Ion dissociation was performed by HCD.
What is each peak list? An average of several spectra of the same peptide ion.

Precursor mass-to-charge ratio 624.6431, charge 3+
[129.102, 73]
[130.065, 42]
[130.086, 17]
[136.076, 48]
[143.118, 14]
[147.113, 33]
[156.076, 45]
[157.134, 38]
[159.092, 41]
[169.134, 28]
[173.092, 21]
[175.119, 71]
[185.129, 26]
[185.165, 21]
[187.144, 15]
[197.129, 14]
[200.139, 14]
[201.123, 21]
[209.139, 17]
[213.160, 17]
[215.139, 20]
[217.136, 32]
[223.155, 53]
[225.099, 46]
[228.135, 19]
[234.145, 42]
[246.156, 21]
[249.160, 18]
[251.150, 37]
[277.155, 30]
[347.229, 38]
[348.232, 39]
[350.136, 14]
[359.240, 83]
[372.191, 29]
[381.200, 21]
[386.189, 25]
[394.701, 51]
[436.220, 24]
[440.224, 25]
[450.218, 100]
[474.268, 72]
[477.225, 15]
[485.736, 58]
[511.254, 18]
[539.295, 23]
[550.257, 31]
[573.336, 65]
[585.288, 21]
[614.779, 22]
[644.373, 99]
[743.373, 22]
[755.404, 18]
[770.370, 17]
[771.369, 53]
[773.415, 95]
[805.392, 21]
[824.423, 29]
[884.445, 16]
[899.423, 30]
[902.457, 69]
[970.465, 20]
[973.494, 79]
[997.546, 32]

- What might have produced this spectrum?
  1. SHRFGWQAEEAVDIAR	99%

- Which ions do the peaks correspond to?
  175.119: y1
246.156: y2
359.240: y3
474.268: y4
573.336: y5
644.373: y6
773.415: y7
902.457: y8
973.494: y9
824.423: y14^2+
225.099: b2
381.200: b3
585.288: b5
771.369: b6
386.189: b6^2+
899.423: b7
450.218: b7^2+
970.465: b8
485.736: b8^2+
550.257: b9^2+
614.779: b10^2+
755.404: y7-18
884.445: y8-18
477.225: b8-17^2+
743.373: a6
157.134: int IA-28
185.129: int IA
159.092: imm W